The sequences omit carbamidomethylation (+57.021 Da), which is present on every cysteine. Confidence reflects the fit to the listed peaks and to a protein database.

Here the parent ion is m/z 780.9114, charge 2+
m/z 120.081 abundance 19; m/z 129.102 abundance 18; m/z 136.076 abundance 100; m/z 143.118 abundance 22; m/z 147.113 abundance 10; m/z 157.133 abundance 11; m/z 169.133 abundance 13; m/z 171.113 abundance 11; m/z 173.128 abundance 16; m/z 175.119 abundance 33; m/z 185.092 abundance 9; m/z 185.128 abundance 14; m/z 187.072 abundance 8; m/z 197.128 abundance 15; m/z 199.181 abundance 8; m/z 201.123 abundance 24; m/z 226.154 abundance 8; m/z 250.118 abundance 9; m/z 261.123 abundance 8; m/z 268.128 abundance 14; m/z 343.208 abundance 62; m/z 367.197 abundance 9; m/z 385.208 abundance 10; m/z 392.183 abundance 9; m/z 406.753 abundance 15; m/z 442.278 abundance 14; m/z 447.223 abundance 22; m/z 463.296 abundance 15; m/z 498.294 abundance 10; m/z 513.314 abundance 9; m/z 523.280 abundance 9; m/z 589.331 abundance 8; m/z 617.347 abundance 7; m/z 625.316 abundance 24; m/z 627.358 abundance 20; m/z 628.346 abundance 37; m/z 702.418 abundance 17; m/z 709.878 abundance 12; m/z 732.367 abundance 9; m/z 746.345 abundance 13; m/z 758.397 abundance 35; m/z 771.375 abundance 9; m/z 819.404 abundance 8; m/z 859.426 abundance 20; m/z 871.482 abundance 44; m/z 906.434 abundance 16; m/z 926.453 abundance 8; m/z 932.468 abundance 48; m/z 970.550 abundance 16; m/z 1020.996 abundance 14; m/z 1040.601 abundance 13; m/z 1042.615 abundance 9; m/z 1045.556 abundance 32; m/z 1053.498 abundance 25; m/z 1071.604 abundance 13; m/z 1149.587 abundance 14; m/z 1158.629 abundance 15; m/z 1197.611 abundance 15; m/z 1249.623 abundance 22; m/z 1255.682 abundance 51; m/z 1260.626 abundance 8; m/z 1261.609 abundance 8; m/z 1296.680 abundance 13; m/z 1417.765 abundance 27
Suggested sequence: AAYPSTVLMNAVPAR
Estimated confidence: high
Close rivals: none in contention
Modified residues: none | Chemical formula: C69H113N19O20S | Share of listed intensity explained: 41% | Bonds covered: 12 of 14 | Neutral mass: 1559.808 Da
Assignments:
m/z 120.081 abundance 19 id ?; m/z 129.102 abundance 18 id ?; m/z 136.076 abundance 100 id immonium Y; m/z 143.118 abundance 22 id ?; m/z 147.113 abundance 10 id ?; m/z 157.133 abundance 11 id ?; m/z 169.133 abundance 13 id ?; m/z 171.113 abundance 11 id ?; m/z 173.128 abundance 16 id ?; m/z 175.119 abundance 33 id y1; m/z 185.092 abundance 9 id ?; m/z 185.128 abundance 14 id ?; m/z 187.072 abundance 8 id ?; m/z 197.128 abundance 15 id ?; m/z 199.181 abundance 8 id ?; m/z 201.123 abundance 24 id ?; m/z 226.154 abundance 8 id ?; m/z 250.118 abundance 9 id ?; m/z 261.123 abundance 8 id ?; m/z 268.128 abundance 14 id ?; m/z 343.208 abundance 62 id y3; m/z 367.197 abundance 9 id ?; m/z 385.208 abundance 10 id internal PSTV; m/z 392.183 abundance 9 id ?; m/z 406.753 abundance 15 id ?; m/z 442.278 abundance 14 id y4; m/z 447.223 abundance 22 id ?; m/z 463.296 abundance 15 id ?; m/z 498.294 abundance 10 id internal PSTVL; m/z 513.314 abundance 9 id y5; m/z 523.280 abundance 9 id ?; m/z 589.331 abundance 8 id ?; m/z 617.347 abundance 7 id ?; m/z 625.316 abundance 24 id ?; m/z 627.358 abundance 20 id y6; m/z 628.346 abundance 37 id y12++; m/z 702.418 abundance 17 id ?; m/z 709.878 abundance 12 id y13++; m/z 732.367 abundance 9 id ?; m/z 746.345 abundance 13 id ?; m/z 758.397 abundance 35 id y7; m/z 771.375 abundance 9 id ?; m/z 819.404 abundance 8 id ?; m/z 859.426 abundance 20 id ?; m/z 871.482 abundance 44 id y8; m/z 906.434 abundance 16 id ?; m/z 926.453 abundance 8 id ?; m/z 932.468 abundance 48 id ?; m/z 970.550 abundance 16 id y9; m/z 1020.996 abundance 14 id ?; m/z 1040.601 abundance 13 id ?; m/z 1042.615 abundance 9 id ?; m/z 1045.556 abundance 32 id ?; m/z 1053.498 abundance 25 id ?; m/z 1071.604 abundance 13 id y10; m/z 1149.587 abundance 14 id ?; m/z 1158.629 abundance 15 id y11; m/z 1197.611 abundance 15 id ?; m/z 1249.623 abundance 22 id ?; m/z 1255.682 abundance 51 id y12; m/z 1260.626 abundance 8 id ?; m/z 1261.609 abundance 8 id ?; m/z 1296.680 abundance 13 id ?; m/z 1417.765 abundance 27 id ?

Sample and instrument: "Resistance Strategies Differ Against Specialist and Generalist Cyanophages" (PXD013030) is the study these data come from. Sample details: organism: Synechococcus; treatment: cyanophage infection. Protease: trypsin. MS/MS on Q Exactive, fragmentation by HCD.